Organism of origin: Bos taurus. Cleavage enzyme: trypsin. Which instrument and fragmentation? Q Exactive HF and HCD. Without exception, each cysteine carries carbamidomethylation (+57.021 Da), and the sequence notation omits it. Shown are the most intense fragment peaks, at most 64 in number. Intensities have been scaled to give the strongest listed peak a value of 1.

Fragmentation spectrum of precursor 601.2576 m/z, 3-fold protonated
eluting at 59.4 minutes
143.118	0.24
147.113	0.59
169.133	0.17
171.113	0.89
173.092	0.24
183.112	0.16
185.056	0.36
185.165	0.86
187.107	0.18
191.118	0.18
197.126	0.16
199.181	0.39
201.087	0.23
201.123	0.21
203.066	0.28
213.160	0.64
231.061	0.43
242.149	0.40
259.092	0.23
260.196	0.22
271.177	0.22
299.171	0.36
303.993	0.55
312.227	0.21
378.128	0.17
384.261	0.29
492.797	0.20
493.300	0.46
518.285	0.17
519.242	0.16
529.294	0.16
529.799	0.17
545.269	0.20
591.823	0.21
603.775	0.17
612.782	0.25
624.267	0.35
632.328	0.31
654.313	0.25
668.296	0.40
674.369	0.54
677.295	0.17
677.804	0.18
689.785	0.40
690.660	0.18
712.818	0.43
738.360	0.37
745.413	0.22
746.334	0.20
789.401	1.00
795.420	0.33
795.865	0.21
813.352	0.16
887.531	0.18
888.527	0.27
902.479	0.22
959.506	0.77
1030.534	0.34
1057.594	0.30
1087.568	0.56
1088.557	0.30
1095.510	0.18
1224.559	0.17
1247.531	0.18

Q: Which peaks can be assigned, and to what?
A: 147.11 is y1, 738.36 is y6, 1095.51 is y9, 1224.56 is y10, 612.78 is y10++, 677.30 is y11++, 712.82 is y12++, 231.06 is b2, 378.13 is b3, 603.78 is y10-H2O++, 668.30 is y11-H2O++, 203.07 is a2

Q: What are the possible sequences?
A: DDFAEEEEVHSFGYK - 99%

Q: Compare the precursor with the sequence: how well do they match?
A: Error +1.7 ppm vs. calculated m/z 601.2566.

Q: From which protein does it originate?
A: Collectin-12 (COLEC12, A6QP79), residues 3 to 17.

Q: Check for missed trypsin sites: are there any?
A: Zero missed sites.

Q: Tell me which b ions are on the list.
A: b2 and b3.